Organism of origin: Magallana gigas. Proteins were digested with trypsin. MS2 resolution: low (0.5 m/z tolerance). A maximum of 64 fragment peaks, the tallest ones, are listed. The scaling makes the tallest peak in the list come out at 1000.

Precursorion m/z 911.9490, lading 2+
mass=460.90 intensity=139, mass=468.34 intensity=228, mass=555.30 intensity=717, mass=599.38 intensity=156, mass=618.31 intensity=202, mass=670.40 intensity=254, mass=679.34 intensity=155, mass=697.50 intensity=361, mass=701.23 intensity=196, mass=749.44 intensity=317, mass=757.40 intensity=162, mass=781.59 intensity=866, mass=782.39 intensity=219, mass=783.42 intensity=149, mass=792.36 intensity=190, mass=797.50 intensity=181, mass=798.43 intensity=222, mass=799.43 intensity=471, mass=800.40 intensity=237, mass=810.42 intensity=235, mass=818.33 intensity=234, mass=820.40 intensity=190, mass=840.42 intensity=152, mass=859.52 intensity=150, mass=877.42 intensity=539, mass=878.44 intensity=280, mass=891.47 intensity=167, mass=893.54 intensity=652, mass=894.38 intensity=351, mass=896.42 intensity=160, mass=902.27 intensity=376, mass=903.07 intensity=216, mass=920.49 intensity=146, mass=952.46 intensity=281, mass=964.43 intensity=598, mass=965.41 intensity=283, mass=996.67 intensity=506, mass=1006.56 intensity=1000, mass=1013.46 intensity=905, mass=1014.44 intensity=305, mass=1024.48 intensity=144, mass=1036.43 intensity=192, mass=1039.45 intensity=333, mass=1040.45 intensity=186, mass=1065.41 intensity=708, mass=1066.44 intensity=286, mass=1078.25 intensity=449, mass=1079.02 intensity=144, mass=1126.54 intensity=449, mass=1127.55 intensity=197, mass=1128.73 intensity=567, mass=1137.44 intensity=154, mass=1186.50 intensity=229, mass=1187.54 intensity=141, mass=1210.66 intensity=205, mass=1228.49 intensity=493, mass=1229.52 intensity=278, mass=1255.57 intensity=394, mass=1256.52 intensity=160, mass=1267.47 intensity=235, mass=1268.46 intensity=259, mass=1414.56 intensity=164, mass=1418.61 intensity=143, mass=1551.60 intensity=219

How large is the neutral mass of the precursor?
Using (m/z − 1.00728) × 2, the mass is 1821.883 Da.

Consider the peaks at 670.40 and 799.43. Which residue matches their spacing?
The interval measures 129.03 and matches glutamate (E), residue mass 129.04.

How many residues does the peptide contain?
Number of residues: 16.

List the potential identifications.
LGSFYEIVDEDSPVPR 0.99

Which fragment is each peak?
y4 at 468.34 | y5 +S at 555.30 | y6 +D at 670.40 | y7 +E at 799.43 | y9 +VD at 1013.46 | y10 +I at 1126.54 | y11 +E at 1255.57 | y12 +Y at 1418.61 | b7 at 810.42 | b9 +VD at 1024.48 | b11 +ED at 1268.46 | b14 +SPV at 1551.60 | y8-H2O at 896.42 | b6-H2O at 679.34 | b7-H2O at 792.36 | b8-H2O at 891.47 | y7 13C at 800.40 | y9 13C at 1014.44 | y10 13C at 1127.55 | y11 13C at 1256.52

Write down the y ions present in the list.
y4, y5, y6, y7, y9, y10, y11 and y12.

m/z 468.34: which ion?
Identity of m/z 468.34: y4 - the last 4 residues (PVPR), charge 1+.

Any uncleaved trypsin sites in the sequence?
Missed sites: 0.